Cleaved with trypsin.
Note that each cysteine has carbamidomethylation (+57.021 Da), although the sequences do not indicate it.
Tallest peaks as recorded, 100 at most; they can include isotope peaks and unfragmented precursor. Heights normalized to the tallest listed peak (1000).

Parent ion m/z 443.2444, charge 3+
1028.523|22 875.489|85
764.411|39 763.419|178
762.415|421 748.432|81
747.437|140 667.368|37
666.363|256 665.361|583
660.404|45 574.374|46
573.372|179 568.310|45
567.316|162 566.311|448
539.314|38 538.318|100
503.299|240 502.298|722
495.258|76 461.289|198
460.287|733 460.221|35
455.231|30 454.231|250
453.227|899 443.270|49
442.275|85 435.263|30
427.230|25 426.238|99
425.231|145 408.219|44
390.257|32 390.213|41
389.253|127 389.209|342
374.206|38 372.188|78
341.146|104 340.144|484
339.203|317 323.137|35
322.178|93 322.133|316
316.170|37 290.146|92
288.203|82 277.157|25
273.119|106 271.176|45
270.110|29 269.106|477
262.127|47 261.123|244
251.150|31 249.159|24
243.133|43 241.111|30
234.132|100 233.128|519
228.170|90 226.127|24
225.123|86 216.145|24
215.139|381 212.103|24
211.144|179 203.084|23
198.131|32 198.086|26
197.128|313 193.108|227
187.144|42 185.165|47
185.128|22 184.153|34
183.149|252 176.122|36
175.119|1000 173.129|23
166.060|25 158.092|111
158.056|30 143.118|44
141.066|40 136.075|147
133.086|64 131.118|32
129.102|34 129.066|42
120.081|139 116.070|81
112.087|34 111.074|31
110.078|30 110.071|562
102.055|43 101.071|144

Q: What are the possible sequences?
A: HMALIPYIVDR
Confidence: very strong
Other candidates: none

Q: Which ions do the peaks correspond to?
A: 110.071 is Imm-H, 111.074 is Imm-H M+1, 112.087 is Imm-R-NH3, 136.075 is Imm-Y, 158.092 is y1-NH3, 175.119 is y1, 176.122 is y1 M+1, 183.149 is int. IP-CO, 184.153 is int. IP-CO M+1, 185.128 is int. AL, 203.084 is int. MA, 211.144 is int. IP, 233.128 is int. PY-CO, 234.132 is int. PY-CO M+1, 241.111 is a2, 261.123 is int. PY, 262.127 is int. PY M+1, 269.106 is b2, 270.110 is b2 M+1, 273.119 is y2-NH3, 290.146 is y2, 316.170 is int. MAL, 322.133 is b3-H2O, 323.137 is b3-H2O M+1, 340.144 is b3, 341.146 is b3 M+1, 372.188 is y3-NH3, 374.206 is int. IPY, 425.231 is a4, 453.227 is b4, 454.231 is b4 M+1, 455.231 is b4 M+2, 502.298 is y4, 503.299 is y4 M+1, 538.318 is a5, 566.311 is b5, 567.316 is b5 M+1, 665.361 is y5, 666.363 is y5 M+1, 667.368 is y5 M+2, 762.415 is y6, 763.419 is y6 M+1, 875.489 is y7

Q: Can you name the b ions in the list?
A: b2, b3, b4 and b5.